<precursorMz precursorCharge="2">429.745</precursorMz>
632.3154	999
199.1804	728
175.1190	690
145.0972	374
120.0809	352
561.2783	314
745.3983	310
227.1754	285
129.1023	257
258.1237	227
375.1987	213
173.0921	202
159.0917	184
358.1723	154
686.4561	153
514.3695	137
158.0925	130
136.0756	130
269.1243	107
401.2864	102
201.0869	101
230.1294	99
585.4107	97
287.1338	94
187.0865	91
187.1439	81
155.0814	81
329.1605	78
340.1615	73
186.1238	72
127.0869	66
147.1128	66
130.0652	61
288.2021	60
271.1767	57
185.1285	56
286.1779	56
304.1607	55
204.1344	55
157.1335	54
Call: ILAWAER
Probability: 99%
Not ruled out: none in contention
Chemical formula: C40H63N11O10; Intensity explained: 66%; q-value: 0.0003; Protein: Extracellular solute-binding lipoprotein, putative (TDE_1283, Q73N72); Protein's organism: Treponema denticola; Residues the ladder does not order: none
Ion assignments:
- internal-LA-CO, 157.13
- y_1-NH3, 158.09
- immonium W, 159.09
- internal-AE-CO, 173.09
- y_1, 175.12
- internal-LA, 185.13
- a_2, 199.18
- internal-AE, 201.09
- b_2, 227.18
- internal-AW-CO, 230.13
- internal-AW, 258.12
- y_2-NH3, 287.13
- y_2, 304.16
- internal-AWA, 329.16
- y_3-NH3, 358.17
- y_3, 375.20
- y_4, 561.28
- y_5, 632.32
- y_6, 745.40

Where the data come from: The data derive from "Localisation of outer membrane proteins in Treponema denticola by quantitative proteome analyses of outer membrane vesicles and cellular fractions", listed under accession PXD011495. The sample material stems from Treponema denticola ATCC 35405. The sample: strain: ATCC 35405. The enzyme used for digestion was trypsin. Acquisition instrument: Q Exactive.